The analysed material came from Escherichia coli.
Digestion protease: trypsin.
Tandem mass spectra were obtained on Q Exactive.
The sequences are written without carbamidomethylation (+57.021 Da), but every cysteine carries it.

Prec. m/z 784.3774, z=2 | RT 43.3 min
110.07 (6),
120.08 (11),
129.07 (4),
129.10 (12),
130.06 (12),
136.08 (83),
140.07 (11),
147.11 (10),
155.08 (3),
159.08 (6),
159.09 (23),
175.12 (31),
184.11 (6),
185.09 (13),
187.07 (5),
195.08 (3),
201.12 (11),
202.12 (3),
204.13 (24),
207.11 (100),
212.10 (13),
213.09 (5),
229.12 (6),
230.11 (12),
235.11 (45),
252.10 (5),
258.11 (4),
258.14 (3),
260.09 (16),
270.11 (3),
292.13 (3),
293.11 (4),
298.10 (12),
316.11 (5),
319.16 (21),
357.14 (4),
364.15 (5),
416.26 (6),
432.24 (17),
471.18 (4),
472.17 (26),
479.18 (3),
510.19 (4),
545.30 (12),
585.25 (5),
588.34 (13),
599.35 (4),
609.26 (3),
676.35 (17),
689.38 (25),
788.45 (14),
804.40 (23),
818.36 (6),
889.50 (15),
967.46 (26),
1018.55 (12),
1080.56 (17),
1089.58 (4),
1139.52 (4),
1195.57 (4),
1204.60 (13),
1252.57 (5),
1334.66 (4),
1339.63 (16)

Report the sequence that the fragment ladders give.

The precursor's neutral mass is 1566.740 Da, given m/z 784.3774 and charge 2+.

Reading the y ions from the C-terminus, with water plus a proton (19.018) as the start:
y1 147.11: +128.09 = K
y2 204.13: +57.02 = G
y3 319.16: +115.03 = perhaps D
y4 432.24: +113.08 = L/I
y(n) 588.34: +156.10 = possibly R, or G + V (order not shown)
y(n) 689.38: +101.04 = T
y(n) 788.45: +99.07 = V
y(n) 889.50: +101.05 = T
y(n) 1018.55: +129.05 = E
y(n) 1089.58: +71.03 = A
y(n) 1204.60: +115.02 = D
Gap from the last y ion to MH+: 363.15 = residues not identified by this step

b series, read from the N-terminus, beginning at a proton (1.007):
b2 235.11: +234.10 = possibly A + Y, or F + S, or H + P (order not shown)
b3 364.15: +129.04 = E
b4 479.18: +115.03 = D

The steps fix [gap 234.10]EDAETVT[gap 156.10]L[gap 115.03]GK, where a mass stands for residues that they leave open. Any L could be I.

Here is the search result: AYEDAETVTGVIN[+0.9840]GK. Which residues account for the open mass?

234.10: AY, 234.100 by calculation
156.10: GV, 156.090 by calculation
115.03: N[+0.9840], 115.027 by calculation
The whole peptide comes to 1566.741 Da, against 1566.740 measured.

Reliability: 99%
Ions assigned: y1-18 (129.10); imm(Y) (136.08); y1 (147.11); int TG (159.08); int DA (187.07); int TV (201.12); y2 (204.13); a2 (207.11); int IN[+0.9840] (229.12); b2 (235.11); int VTG (258.14); int YE (293.11); int EDA-18 (298.10); int EDA (316.11); y3 (319.16); b3 (364.15); y4 (432.24); b4 (479.18); y11^2+ (545.30); y6 (588.34); y7 (689.38); y8 (788.45); y9 (889.50); y10 (1018.55); y11 (1089.58); y12 (1204.60)